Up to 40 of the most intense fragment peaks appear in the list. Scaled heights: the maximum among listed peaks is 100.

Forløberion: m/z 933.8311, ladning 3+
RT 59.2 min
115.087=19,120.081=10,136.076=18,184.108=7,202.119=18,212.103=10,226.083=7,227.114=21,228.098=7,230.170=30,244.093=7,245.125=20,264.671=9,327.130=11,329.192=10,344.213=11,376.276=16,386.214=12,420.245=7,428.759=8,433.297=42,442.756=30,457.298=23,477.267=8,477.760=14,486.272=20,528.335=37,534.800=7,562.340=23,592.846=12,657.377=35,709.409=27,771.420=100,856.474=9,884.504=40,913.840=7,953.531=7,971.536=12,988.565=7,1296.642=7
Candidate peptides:
1. [TMT6plex]-NLAENISR[Deamidated]VLYPNDNFFEGK[TMT6plex] - 0.99
Modifications: a TMT 6/10/11-plex tag on the N-terminus, citrullination on R8 and a TMT 6/10/11-plex tag on K20
Molecular formula: C121[13C]8H197N29[15N]2O38
Calculated monoisotopic mass: 2798.4645 Da
Backbone bonds with an ion: 13 of 19
Neutral mass: 2798.471 Da
Interpreted peaks: 120.081 Imm-F | 136.076 Imm-Y | 184.108 int(PN-CO) | 212.103 int(PN) | 226.083 int(EN-H2O) | 227.114 int(SR[Deamidated]-H2O) | 230.170 whole tag | 244.093 int(EN) | 245.125 int(SR[Deamidated]) | 327.130 int(PND) | 344.213 b1 | 376.276 y1 | 433.297 y2 | 457.298 b2 | 528.335 b3 | 562.340 y3 | 657.377 b4 | 709.409 y4 | 771.420 b5 | 856.474 y5 | 884.504 b6 | 953.531 b7-H2O | 971.536 b7 | 1296.642 y9

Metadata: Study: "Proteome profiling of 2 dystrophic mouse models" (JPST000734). Organism of origin: Mus musculus. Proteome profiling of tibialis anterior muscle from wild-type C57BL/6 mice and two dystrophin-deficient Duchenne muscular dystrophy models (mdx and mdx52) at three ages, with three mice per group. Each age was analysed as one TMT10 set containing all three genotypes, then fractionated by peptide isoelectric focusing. Sample details: strain: C57BL/6 background; material: tibialis anterior muscle; health: mixed: healthy and Duchenne muscular dystrophy models; time: 16 weeks of age; multiplexed genotypes: wild type, mdx, mdx52 (3 mice each); fraction: IEF fraction 29. Proteolysis: trypsin. Spectra were acquired by HCD fragmentation; the instrument was Q Exactive.